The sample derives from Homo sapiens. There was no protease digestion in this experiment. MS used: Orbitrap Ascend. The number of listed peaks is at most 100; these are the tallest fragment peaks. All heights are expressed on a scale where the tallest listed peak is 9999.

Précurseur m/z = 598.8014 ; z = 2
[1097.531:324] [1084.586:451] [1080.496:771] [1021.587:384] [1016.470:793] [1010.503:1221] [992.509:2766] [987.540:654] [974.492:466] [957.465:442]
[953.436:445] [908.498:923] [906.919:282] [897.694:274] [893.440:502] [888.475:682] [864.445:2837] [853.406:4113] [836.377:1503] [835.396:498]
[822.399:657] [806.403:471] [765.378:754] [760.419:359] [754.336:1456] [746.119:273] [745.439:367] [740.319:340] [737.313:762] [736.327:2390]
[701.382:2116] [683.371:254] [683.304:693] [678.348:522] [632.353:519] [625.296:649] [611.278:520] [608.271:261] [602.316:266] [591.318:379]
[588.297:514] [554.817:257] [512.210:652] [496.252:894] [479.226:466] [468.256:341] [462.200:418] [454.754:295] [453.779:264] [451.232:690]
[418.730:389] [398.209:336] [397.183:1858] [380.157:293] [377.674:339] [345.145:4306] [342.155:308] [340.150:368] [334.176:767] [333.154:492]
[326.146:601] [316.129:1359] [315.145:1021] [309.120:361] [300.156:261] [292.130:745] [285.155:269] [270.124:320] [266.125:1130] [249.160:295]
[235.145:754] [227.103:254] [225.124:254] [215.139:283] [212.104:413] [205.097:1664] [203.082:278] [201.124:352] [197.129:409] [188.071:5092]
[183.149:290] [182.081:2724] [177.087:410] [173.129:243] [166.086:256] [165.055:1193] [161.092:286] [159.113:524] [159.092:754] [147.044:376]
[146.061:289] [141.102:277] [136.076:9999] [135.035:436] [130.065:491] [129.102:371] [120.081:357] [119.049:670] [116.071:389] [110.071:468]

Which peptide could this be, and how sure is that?
VSSKGELYQW
Match confidence: secure, 99%

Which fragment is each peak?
{"Imm-Y": 136.076, "Imm-W": 159.092, "a2": 159.113, "y1": 205.097, "internal GEL": 300.156, "y2-H2O": 315.145, "y2-NH3": 316.129, "y2": 333.154, "b6": 588.297, "b7-H2O": 683.371, "b7": 701.382, "b8": 864.445, "b9-H2O": 974.492, "b9": 992.509, "y8": 1010.503, "y9-NH3": 1080.496, "y9": 1097.531}
Probably co-isolated: LPVQLQRAMAA, 2+, precursor 599.34. Ions: y2 161.092, y3 292.130, y8 888.475, y9 987.540, y10 1084.586